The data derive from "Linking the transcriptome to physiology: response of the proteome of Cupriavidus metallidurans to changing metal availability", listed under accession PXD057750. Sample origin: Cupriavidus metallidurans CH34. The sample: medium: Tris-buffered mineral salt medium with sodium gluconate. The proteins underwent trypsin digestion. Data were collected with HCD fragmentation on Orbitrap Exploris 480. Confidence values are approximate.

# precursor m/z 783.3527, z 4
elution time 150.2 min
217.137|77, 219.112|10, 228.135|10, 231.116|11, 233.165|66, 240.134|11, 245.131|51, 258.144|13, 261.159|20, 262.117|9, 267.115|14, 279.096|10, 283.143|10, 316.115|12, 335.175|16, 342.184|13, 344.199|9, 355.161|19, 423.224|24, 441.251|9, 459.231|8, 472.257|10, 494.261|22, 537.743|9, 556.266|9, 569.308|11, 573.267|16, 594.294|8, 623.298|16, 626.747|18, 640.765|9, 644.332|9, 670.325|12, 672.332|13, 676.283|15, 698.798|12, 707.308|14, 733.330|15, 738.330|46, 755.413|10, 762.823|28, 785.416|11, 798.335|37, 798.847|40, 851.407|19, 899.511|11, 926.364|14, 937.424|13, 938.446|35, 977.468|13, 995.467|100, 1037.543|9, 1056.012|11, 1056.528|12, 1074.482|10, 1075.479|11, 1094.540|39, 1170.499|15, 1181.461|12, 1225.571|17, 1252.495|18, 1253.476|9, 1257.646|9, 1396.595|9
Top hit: MLVDGEC(+57.02)DHLPEQAFYMVGSIDEAFEK
Posterior probability: 99%
Alternatives: none in contention
Mods: carbamidomethylation on C7 | Theoretical neutral mass: 3129.3770 Da | Explained intensity: 55% | Backbone bonds with an ion: 16 of 26 | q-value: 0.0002 | Source protein: ATP synthase subunit beta (atpD, Q1LHL0) | Species: Cupriavidus metallidurans | Neutral mass: 3129.382 Da
Labelled peaks: 995.467: y9 | 217.137: a2 | 245.131: b2 | 738.330: y6 | 1094.540: y10 | 798.335: b14++ | 938.446: y8 | 762.823: b13++ | 423.224: y3 | 494.261: y4 | 851.407: y7 | 355.161: int PEQ | 1225.571: y11 | 623.298: y5 | 573.267: int PEQAF | 1170.499: b10 | 258.144: y2-H2O | 977.468: y9-H2O | 698.798: b12++ | 316.115: int DEA | 231.116: int MV | 219.112: int AF | 1396.595: b12 | 344.199: b3 | 459.231: b4